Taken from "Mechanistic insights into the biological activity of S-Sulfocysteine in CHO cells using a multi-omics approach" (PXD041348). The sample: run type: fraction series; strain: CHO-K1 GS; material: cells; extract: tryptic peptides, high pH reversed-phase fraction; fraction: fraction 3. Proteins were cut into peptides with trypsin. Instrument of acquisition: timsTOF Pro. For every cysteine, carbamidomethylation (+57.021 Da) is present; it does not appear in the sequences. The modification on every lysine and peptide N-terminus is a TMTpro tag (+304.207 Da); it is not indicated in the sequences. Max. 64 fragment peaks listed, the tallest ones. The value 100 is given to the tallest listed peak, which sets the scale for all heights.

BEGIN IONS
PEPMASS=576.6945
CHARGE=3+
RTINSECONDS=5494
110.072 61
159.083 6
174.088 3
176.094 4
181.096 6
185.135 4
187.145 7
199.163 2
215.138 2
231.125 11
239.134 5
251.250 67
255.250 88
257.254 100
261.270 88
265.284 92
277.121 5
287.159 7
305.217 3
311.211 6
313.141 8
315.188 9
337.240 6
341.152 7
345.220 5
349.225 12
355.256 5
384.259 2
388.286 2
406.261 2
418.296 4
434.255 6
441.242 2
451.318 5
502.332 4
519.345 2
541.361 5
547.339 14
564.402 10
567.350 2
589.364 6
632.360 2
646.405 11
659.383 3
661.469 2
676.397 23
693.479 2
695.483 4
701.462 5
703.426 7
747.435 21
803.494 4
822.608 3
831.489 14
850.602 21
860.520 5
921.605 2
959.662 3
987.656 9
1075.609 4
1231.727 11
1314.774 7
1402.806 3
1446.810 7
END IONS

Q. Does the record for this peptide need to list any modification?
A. Negative.

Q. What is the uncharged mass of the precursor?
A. 1727.062 Da, obtained as 3 × (m/z − 1.00728).

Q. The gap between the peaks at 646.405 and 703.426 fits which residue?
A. A gap of 57.021 fits glycine (G), residue mass 57.021.

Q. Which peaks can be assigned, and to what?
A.
* 451.318 = y1
* 564.402 = y2
* 701.462 = y3
* 434.255 = b1
* 547.339 = b2
* 646.405 = b3
* 703.426 = b4
* 831.489 = b5
* 406.261 = a1
* 519.345 = a2
* 803.494 = a5
* 110.072 = imm H

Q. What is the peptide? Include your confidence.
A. ELVGQPVHLK (prob. 99%)
Likely co-fragmented peptide: LKHEDTNLASSTLLR, 4+, precursor 577.34. Ions: y4 502.332, y5 589.364, y6 676.397, y7 747.435, b2 850.602, y8 860.520, b3 987.656, y10 1075.609, b5 1231.727, b7 1446.810